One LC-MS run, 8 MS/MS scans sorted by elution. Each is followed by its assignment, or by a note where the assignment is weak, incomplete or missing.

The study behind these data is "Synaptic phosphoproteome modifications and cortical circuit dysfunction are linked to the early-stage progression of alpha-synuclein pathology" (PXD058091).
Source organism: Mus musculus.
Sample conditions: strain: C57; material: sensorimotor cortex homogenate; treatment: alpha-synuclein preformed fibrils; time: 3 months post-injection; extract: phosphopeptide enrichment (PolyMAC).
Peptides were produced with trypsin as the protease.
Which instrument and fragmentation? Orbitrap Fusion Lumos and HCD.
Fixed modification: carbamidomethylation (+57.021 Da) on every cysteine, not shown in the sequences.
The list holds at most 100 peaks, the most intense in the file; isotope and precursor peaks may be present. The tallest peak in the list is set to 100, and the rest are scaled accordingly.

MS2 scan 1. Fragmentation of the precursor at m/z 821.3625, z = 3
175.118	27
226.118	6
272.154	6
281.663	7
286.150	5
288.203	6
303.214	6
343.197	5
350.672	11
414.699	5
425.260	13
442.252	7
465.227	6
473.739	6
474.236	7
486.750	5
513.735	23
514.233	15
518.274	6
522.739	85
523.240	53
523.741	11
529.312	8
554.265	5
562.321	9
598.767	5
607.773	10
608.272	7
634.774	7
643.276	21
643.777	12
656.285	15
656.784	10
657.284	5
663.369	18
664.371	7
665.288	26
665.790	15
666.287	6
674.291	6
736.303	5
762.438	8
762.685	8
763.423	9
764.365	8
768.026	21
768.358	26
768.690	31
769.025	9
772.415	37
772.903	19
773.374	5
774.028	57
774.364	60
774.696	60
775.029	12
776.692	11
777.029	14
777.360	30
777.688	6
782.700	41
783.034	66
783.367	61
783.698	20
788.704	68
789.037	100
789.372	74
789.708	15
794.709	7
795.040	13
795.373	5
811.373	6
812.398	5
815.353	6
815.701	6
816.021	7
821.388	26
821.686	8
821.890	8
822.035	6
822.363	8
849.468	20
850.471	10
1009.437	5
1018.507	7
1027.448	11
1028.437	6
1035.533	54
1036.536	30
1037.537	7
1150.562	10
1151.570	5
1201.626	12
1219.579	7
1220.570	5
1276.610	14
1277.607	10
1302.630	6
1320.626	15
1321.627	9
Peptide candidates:
* ERREEQTDTS[+79.9663]DGESVTHHIR	moderate
* ERREEQTDT[+79.9663]SDGESVTHHIR	very low
The doubt is over which residue is modified.
Peak identities (best match):
  175.118 y1
  281.663 y4²⁺
  286.150 b2
  288.203 y2
  350.672 b5²⁺
  414.699 b6²⁺
  425.260 y3
  442.252 b3
  465.227 b7²⁺
  513.735 b8-H2O²⁺
  514.233 b8-H2O²⁺ M+1
  518.274 y9²⁺
  522.739 b8²⁺
  523.240 b8²⁺ M+1
  523.741 b8²⁺ M+2
  554.265 b4-NH3
  562.321 y4
  607.773 b10-H3PO4²⁺
  608.272 b10-H3PO4²⁺ M+1
  663.369 y5
  664.371 y5 M+1
  665.288 b11-H3PO4²⁺
  665.790 b11-H3PO4²⁺ M+1
  666.287 b11-H3PO4²⁺ M+2
  762.438 y6
  788.704 precursor-H3PO4³⁺
  789.037 precursor-H3PO4³⁺ M+1
  789.372 precursor-H3PO4³⁺ M+2
  789.708 precursor-H3PO4³⁺ M+3
  811.373 b6-NH3
  815.353 precursor-H2O³⁺
  849.468 y7
  850.471 y7 M+1
  1018.507 y9-NH3
  1027.448 b8-NH3
  1035.533 y9
  1036.536 y9 M+1
  1037.537 y9 M+2
  1150.562 y10
  1151.570 y10 M+1
  1219.579 y11-H3PO4
  1320.626 y12-H3PO4
  1321.627 y12-H3PO4 M+1

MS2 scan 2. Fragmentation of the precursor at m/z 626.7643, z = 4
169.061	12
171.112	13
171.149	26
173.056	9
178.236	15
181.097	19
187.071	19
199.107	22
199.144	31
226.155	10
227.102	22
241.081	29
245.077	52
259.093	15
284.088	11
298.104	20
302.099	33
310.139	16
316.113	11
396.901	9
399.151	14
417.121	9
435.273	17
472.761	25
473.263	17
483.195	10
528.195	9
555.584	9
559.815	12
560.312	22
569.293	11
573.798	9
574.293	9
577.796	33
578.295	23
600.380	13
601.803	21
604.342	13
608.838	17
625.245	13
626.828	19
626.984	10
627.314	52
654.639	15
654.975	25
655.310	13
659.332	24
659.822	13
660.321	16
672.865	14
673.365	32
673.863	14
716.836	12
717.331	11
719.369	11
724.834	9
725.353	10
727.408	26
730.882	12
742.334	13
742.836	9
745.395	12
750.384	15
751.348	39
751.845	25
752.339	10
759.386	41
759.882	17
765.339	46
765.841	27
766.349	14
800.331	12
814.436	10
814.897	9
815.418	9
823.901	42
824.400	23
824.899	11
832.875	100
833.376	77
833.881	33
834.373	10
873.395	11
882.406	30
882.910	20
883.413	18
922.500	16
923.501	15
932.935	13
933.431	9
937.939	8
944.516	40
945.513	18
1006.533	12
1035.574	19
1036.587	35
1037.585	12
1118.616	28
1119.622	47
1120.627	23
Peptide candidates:
* EGEEPTVYS[+79.9663]DDEEPKDETARK	very high
Peak identities:
  169.061 b2-H2O
  187.071 b2
  298.104 b3-H2O
  316.113 b3
  472.761 y8²⁺
  473.263 y8²⁺ M+1
  601.803 y10²⁺
  604.342 y5
  716.836 y12²⁺
  717.331 y12²⁺ M+1
  719.369 y6
  751.348 y13-H3PO4²⁺
  751.845 y13-H3PO4²⁺ M+1
  800.331 y13²⁺
  832.875 y14-H3PO4²⁺
  833.376 y14-H3PO4²⁺ M+1
  833.881 y14-H3PO4²⁺ M+2
  882.406 y15-H3PO4²⁺
  882.910 y15-H3PO4²⁺ M+1
  883.413 y15-H3PO4²⁺ M+2
  932.935 y16-H3PO4²⁺
  933.431 y16-H3PO4²⁺ M+1
  944.516 y8
  945.513 y8 M+1

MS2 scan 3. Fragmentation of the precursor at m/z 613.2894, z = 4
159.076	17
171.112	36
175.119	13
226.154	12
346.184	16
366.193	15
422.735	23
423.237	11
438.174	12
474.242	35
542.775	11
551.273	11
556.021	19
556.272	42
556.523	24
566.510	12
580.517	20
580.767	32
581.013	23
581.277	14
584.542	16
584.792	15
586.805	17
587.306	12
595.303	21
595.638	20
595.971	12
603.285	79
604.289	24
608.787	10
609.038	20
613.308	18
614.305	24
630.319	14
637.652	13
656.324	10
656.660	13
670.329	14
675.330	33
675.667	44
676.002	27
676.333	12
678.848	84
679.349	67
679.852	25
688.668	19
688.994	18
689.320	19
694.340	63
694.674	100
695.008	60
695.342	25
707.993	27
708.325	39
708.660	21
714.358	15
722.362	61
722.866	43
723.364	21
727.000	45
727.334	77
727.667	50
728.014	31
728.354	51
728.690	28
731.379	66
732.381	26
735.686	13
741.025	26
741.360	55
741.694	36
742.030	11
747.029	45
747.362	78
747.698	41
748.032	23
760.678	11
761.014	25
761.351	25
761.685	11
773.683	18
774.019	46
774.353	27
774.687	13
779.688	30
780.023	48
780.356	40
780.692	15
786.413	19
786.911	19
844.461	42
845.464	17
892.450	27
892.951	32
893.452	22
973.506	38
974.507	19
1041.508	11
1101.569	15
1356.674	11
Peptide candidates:
* LGTGGGGS[+79.9663]PDKSPSAQELKEQGNR	high
Peak identities:
  159.076 int GT
  171.112 b2
  175.119 y1
  346.184 y3
  366.193 y6²⁺
  422.735 y7²⁺
  423.237 y7²⁺ M+1
  474.242 y4
  542.775 y9-NH3²⁺
  586.805 y10²⁺
  587.306 y10²⁺ M+1
  595.303 y16³⁺
  595.638 y16³⁺ M+1
  595.971 y16³⁺ M+2
  603.285 y5
  604.289 y5 M+1
  608.787 precursor-H2O⁴⁺
  609.038 precursor-NH3⁴⁺
  630.319 y11²⁺
  670.329 y12-NH3²⁺
  678.848 y12²⁺
  679.349 y12²⁺ M+1
  679.852 y12²⁺ M+2
  707.993 y20³⁺
  708.325 y20³⁺ M+1
  708.660 y20³⁺ M+2
  714.358 y6-NH3
  722.362 y13²⁺
  722.866 y13²⁺ M+1
  723.364 y13²⁺ M+2
  727.000 y21³⁺
  727.334 y21³⁺ M+1
  727.667 y21³⁺ M+2
  731.379 y6
  732.381 y6 M+1
  760.678 y22³⁺
  761.014 y22³⁺ M+1
  761.351 y22³⁺ M+2
  761.685 y22³⁺ M+3
  779.688 y23³⁺
  780.023 y23³⁺ M+1
  780.356 y23³⁺ M+2
  780.692 y23³⁺ M+3
  786.413 y14²⁺
  786.911 y14²⁺ M+1
  844.461 y7
  845.464 y7 M+1
  892.450 y16²⁺
  892.951 y16²⁺ M+1
  893.452 y16²⁺ M+2
  973.506 y8
  974.507 y8 M+1
  1101.569 y9
  1356.674 y12

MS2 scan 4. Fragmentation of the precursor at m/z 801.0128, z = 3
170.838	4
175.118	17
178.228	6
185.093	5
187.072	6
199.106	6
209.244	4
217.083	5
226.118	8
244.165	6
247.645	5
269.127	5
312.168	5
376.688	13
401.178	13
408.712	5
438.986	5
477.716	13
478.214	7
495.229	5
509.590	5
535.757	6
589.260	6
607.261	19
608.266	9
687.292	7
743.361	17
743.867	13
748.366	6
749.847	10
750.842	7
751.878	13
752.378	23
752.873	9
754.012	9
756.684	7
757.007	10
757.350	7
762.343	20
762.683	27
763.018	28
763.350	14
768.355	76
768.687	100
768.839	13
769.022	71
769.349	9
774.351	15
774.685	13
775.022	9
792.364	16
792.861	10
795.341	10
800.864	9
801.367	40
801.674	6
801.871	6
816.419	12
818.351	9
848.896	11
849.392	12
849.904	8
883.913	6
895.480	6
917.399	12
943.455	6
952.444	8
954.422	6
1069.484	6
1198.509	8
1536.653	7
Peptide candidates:
* ERDHS[+79.9663]PTPSVFNSDEERYR	high
Peak identities:
  175.118 y1
  185.093 int PS
  199.106 int PT
  247.645 y3²⁺
  269.127 b2-NH3
  312.168 y4²⁺
  376.688 y5²⁺
  401.178 b3
  477.716 y7²⁺
  478.214 y7²⁺ M+1
  495.229 b9-H3PO4²⁺
  607.261 b5-H3PO4
  608.266 b5-H3PO4 M+1
  749.847 y12²⁺
  752.378 y5
  768.355 precursor-H3PO4³⁺
  768.687 precursor-H3PO4³⁺ M+1
  769.022 precursor-H3PO4³⁺ M+2
  795.341 precursor-NH3³⁺
  848.896 y14²⁺
  849.392 y14²⁺ M+1
  954.422 y7
  1198.509 y9-NH3

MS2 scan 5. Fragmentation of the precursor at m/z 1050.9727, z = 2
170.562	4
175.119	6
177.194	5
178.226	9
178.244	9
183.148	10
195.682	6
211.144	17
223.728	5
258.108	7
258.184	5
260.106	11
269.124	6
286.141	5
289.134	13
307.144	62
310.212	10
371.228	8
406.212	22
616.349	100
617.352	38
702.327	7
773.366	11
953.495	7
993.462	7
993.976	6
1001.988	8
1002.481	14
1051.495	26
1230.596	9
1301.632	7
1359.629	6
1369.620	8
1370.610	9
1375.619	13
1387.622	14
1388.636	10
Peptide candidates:
* LKEDSEAES[+79.9663]TESVPLVCK	very low
* LKEDSEAESTES[+79.9663]VPLVCK	very low
* LKEDSEAEST[+79.9663]ESVPLVCK	very low
The doubt is over which residue is modified.
Peak identities (best match):
  183.148 int PL-CO
  211.144 int PL
  260.106 int VC
  289.134 y2-H2O
  307.144 y2
  310.212 int VPL
  371.228 b3
  406.212 y3
  616.349 y5
  617.352 y5 M+1
  702.327 b6
  773.366 b7
  1001.988 precursor-H3PO4²⁺
  1002.481 precursor-H3PO4²⁺ M+1
  1230.596 y11-H3PO4
  1301.632 y12-H3PO4
  1387.622 b13-H3PO4
  1388.636 b13-H3PO4 M+1

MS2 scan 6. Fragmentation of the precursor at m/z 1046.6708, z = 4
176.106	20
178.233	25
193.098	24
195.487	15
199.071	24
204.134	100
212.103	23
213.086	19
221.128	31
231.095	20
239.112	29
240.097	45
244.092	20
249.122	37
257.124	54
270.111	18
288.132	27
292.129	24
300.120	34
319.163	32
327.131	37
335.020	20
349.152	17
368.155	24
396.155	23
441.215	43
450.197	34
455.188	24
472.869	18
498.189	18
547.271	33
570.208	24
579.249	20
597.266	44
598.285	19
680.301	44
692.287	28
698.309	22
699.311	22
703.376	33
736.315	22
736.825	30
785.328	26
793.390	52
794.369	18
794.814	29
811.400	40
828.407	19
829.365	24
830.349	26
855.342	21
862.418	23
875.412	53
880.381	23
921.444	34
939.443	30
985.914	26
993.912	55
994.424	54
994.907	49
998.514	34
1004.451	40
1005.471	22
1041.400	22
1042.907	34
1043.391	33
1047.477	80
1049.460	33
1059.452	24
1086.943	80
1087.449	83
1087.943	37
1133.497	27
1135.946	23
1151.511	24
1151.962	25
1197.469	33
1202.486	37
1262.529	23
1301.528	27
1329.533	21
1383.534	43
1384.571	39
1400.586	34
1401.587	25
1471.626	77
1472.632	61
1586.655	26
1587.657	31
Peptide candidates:
* FTGYQTIQQQSSSETEGEGGNT[+79.9663]ADAS[+79.9663]SEEEGDRVEDGK	very low
* FTGYQTIQQQSSSETEGEGGNT[+79.9663]ADASS[+79.9663]EEEGDRVEDGK	very low
* FTGYQTIQQQSSSETEGEGGNTADAS[+79.9663]S[+79.9663]EEEGDRVEDGK	very low
The doubt is over which residue is modified.
Peak identities (best match):
  204.134 y2
  221.128 a2
  244.092 int GEG
  249.122 b2
  288.132 b3-H2O
  319.163 y3
  349.152 int GYQ
  450.197 int TGYQ
  547.271 y5
  579.249 b5-H2O
  597.266 b5
  680.301 b6-H2O
  698.309 b6
  703.376 y6
  793.390 b7-H2O
  794.369 b7-NH3
  811.400 b7
  875.412 y8
  921.444 b8-H2O
  939.443 b8
  1004.451 y9
  1042.907 y20-H3PO4²⁺
  1133.497 y10
  1135.946 y22-H3PO4²⁺
  1262.529 y11

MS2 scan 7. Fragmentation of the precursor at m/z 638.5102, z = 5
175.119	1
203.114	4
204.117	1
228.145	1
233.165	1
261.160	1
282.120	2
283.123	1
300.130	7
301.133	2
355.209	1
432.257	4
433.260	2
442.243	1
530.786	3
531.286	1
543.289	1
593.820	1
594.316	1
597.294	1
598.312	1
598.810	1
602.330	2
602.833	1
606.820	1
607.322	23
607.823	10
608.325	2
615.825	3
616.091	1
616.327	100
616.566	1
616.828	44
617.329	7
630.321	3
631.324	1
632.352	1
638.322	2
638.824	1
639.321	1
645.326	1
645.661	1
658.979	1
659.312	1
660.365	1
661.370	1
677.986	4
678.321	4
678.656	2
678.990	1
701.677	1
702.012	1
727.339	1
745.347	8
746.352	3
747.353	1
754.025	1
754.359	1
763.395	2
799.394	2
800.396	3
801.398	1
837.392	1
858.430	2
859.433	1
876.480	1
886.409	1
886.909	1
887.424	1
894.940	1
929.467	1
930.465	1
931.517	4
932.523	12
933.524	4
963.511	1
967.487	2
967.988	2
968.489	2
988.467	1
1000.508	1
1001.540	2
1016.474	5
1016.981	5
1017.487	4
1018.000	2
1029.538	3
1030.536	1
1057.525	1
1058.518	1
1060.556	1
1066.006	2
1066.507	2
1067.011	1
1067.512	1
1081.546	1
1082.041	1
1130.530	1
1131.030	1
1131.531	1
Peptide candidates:
* FLVHRYS[+79.9663]VLQQHAEADGVEALDSTSHAK	moderate
* FLVHRY[+79.9663]SVLQQHAEADGVEALDSTSHAK	very low
The doubt is over which residue is modified.
Peak identities (best match):
  233.165 a2
  261.160 b2
  355.209 y3
  442.243 y4
  543.289 y5
  630.321 y6
  631.324 y6 M+1
  658.979 b16³⁺
  659.312 b16³⁺ M+1
  677.986 b17³⁺
  678.321 b17³⁺ M+1
  678.656 b17³⁺ M+2
  678.990 b17³⁺ M+3
  727.339 y7-H2O
  745.347 y7
  746.352 y7 M+1
  747.353 y7 M+2
  754.025 b19³⁺
  754.359 b19³⁺ M+1
  858.430 y8
  859.433 y8 M+1
  894.940 b14²⁺
  929.467 y9
  930.465 y9 M+1
  967.487 b17-H3PO4²⁺
  967.988 b17-H3PO4²⁺ M+1
  968.489 b17-H3PO4²⁺ M+2
  988.467 y19-H2O²⁺
  1016.474 b17²⁺
  1016.981 b17²⁺ M+1
  1017.487 b17²⁺ M+2
  1066.006 b18²⁺
  1066.507 b18²⁺ M+1
  1067.011 b18²⁺ M+2
  1067.512 b18²⁺ M+3
  1081.546 b19-H3PO4²⁺
  1082.041 b19-H3PO4²⁺ M+1
  1130.530 b19²⁺
  1131.030 b19²⁺ M+1
  1131.531 b19²⁺ M+2

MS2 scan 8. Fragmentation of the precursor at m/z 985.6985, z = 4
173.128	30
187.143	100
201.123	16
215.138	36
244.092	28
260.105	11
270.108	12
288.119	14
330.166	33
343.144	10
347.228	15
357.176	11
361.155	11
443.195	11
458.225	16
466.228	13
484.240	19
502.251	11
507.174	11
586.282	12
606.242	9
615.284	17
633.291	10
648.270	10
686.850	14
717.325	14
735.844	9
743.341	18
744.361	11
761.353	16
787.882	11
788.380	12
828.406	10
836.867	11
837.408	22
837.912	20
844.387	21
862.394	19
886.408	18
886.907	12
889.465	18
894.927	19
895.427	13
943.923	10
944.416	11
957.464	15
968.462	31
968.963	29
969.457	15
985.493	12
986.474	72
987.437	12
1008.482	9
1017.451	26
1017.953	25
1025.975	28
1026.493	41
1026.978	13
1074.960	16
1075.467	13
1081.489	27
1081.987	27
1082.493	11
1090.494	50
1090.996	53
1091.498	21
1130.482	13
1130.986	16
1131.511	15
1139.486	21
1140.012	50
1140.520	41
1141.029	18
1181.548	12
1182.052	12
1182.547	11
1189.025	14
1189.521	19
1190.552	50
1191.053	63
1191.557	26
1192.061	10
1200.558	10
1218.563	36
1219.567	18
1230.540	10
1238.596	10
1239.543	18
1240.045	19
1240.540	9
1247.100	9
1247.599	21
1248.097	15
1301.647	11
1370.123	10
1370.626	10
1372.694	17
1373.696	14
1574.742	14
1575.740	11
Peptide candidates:
* TLDATMQTLQDMLTVEDFDVSDAFQHSRS[+79.9663]TESIK	low
* TLDATMQTLQDMLTVEDFDVSDAFQHSRST[+79.9663]ESIK	very low
* TLDATMQTLQDMLTVEDFDVSDAFQHS[+79.9663]RSTESIK	very low
The doubt is over which residue is modified.
Peak identities (best match):
  173.128 int TV-CO
  187.143 a2
  201.123 int TV
  215.138 b2
  244.092 int QD
  260.105 int MQ
  270.108 int DAT-H2O
  288.119 int DAT
  330.166 b3
  343.144 int TMQ-H2O
  347.228 y3
  357.176 int LQD
  361.155 int TMQ
  458.225 int TLQD
  484.240 b5-H2O
  502.251 b5
  507.174 int EDFD
  615.284 b6-H2O
  633.291 b6
  686.850 y12-H3PO4²⁺
  735.844 y12²⁺
  743.341 b7-H2O
  744.361 y13-H3PO4²⁺
  761.353 b7
  787.882 y14-H3PO4²⁺
  788.380 y14-H3PO4²⁺ M+1
  836.867 y14²⁺
  837.408 y15-H3PO4²⁺
  837.912 y15-H3PO4²⁺ M+1
  844.387 b8-H2O
  862.394 b8
  886.408 y15²⁺
  886.907 y15²⁺ M+1
  889.465 y8-H3PO4
  894.927 y16-H3PO4²⁺
  895.427 y16-H3PO4²⁺ M+1
  943.923 y16²⁺
  944.416 y16²⁺ M+1
  957.464 b9-H2O
  968.462 y17-H3PO4²⁺
  968.963 y17-H3PO4²⁺ M+1
  969.457 y17-H3PO4²⁺ M+2
  987.437 y8
  1017.451 y17²⁺
  1017.953 y17²⁺ M+1
  1025.975 y18-H3PO4²⁺
  1074.960 y18²⁺
  1075.467 y18²⁺ M+1
  1090.494 y19-H3PO4²⁺
  1090.996 y19-H3PO4²⁺ M+1
  1091.498 y19-H3PO4²⁺ M+2
  1130.482 y19-H2O²⁺
  1130.986 y19-H2O²⁺ M+1
  1139.486 y19²⁺
  1140.012 y20-H3PO4²⁺
  1140.520 y20-H3PO4²⁺ M+1
  1141.029 y20-H3PO4²⁺ M+2
  1189.025 y20²⁺
  1189.521 y20²⁺ M+1
  1190.552 y21-H3PO4²⁺
  1191.053 y21-H3PO4²⁺ M+1
  1191.557 y21-H3PO4²⁺ M+2
  1192.061 y21-H3PO4²⁺ M+3
  1200.558 b11-H2O
  1218.563 b11
  1219.567 b11 M+1
  1230.540 y21-H2O²⁺
  1239.543 y21²⁺
  1240.045 y21²⁺ M+1
  1240.540 y21²⁺ M+2
  1247.100 y22-H3PO4²⁺
  1247.599 y22-H3PO4²⁺ M+1
  1248.097 y22-H3PO4²⁺ M+2
  1301.647 y11-H3PO4
  1370.123 y24-H3PO4²⁺
  1370.626 y24-H3PO4²⁺ M+1
  1372.694 y12-H3PO4
  1373.696 y12-H3PO4 M+1
  1574.742 y14-H3PO4
  1575.740 y14-H3PO4 M+1